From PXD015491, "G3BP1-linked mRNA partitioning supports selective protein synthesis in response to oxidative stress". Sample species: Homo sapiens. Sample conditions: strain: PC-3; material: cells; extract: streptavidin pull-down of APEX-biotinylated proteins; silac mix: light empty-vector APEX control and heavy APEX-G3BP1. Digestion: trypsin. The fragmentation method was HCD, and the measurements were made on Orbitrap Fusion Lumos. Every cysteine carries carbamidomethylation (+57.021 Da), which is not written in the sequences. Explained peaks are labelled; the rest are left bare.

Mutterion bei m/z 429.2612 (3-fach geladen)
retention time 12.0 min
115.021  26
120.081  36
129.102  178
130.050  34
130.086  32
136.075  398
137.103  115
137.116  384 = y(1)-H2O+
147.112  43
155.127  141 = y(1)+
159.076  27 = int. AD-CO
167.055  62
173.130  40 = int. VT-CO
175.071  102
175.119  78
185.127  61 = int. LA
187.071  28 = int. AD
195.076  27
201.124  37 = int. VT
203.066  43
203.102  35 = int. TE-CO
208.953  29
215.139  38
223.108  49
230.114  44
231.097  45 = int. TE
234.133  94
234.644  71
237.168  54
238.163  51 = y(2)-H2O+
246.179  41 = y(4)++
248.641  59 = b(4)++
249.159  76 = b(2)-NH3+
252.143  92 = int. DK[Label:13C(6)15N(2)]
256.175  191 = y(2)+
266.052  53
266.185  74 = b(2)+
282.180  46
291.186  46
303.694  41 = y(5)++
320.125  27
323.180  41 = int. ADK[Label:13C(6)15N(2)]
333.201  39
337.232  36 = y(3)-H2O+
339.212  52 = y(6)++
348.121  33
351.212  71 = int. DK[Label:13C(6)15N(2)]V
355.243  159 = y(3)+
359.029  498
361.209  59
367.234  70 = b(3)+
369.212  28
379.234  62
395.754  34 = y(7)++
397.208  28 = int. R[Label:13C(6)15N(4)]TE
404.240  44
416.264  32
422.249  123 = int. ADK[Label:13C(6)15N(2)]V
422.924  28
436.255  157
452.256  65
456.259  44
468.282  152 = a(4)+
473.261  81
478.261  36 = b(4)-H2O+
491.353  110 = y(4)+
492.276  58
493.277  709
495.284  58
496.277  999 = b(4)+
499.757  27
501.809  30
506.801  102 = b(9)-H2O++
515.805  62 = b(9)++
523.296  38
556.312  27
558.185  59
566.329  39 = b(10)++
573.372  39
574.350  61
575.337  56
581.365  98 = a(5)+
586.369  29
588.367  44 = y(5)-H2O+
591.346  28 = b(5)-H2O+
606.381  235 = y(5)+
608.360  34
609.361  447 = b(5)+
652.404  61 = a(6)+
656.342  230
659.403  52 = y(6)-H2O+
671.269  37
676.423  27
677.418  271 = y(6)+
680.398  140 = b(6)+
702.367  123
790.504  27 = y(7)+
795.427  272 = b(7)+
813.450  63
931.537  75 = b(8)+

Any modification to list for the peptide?
Yes, as follows: a heavy SILAC label on R2, a heavy SILAC label on K8 and a heavy SILAC label on K11.

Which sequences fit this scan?
1. VR[Label:13C(6)15N(4)]TELADK[Label:13C(6)15N(2)]VTK[Label:13C(6)15N(2)] (secure, 99%)

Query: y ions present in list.
y1, y2, y3, y4, y5, y6 and y7.

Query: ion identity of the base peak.
The ion b(4)+ gives the peak at m/z 496.277; it corresponds to the first 4 residues (VRTE), charge 1+.